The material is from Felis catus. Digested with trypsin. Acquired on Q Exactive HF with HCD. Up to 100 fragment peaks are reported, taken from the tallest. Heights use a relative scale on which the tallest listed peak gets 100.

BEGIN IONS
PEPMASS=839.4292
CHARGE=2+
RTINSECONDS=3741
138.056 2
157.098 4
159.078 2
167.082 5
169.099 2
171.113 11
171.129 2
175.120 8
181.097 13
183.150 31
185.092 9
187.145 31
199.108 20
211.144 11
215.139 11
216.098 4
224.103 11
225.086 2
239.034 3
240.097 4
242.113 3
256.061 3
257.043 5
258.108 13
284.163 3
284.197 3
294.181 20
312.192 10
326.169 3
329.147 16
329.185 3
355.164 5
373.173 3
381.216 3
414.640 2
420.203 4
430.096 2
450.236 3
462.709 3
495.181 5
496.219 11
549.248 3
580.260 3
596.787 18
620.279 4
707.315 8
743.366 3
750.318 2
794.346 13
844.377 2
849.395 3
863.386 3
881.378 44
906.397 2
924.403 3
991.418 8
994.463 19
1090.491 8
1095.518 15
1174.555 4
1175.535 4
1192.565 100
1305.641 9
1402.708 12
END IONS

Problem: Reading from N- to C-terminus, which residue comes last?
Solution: Arginine, i.e. R.

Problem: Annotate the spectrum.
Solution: 175.120: y1 | 420.203: y3 | 549.248: y4 | 620.279: y5 | 707.315: y6 | 794.346: y7 | 881.378: y8 | 994.463: y9 | 1095.518: y10 | 1192.565: y11 | 596.787: y11^2 | 1305.641: y12 | 1402.708: y13 | 373.173: b4 | 1174.555: y11-18 | 1175.535: y11-17 | 743.366: y14-18^2 | 258.108: b3-18 | 355.164: b4-18 | 159.078: int SA | 171.113: int TP-28 | 181.097: int TP-18 | 183.150: int PL-28 | 187.145: int TI-28 | 199.108: int TP | 211.144: int PL | 215.139: int TI | 294.181: int TPL-18 | 312.192: int TPL

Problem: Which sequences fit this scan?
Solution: SSTPLPTISSSAENMR
Chance of being right: 90%

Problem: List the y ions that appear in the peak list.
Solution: y1, y3, y4, y5, y6, y7, y8, y9, y10, y11, y12 and y13.

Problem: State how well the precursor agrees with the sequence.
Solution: The deviation from the calculated m/z of 839.4093 is +23.8 ppm.

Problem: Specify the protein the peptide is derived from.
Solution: Thymopoietin (TMPO, A0ABI7Z603), residues 158 to 173.